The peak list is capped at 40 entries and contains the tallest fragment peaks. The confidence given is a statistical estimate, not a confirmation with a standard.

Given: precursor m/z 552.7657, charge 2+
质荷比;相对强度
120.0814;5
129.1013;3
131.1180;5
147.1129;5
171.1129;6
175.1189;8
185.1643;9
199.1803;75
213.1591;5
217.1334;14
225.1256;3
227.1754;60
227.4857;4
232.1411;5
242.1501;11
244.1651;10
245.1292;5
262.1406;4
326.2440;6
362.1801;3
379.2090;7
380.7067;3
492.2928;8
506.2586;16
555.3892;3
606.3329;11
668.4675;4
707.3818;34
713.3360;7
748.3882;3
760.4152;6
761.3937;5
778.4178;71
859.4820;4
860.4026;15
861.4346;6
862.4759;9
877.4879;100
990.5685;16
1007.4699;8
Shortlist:
- PFFGYNFGR [fairly confident, 90%]
Theoretical neutral mass: 1103.5189 Da
Mass error: -1.8 ppm
Bond coverage: 6 of 8
Order taken from the database: G4-N6
Assignments: 175.12 = y1, 232.14 = y2, 379.21 = y3, 713.34 = y6, 860.40 = y7, 1007.47 = y8, 245.13 = b2, 362.18 = y3-NH3, 217.13 = a2, 120.08 = imm(F)

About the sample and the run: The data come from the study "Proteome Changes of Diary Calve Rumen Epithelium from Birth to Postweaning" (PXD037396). The sample comes from Bos taurus. enzyme=trypsin. Run on Q Exactive HF, fragmented with HCD.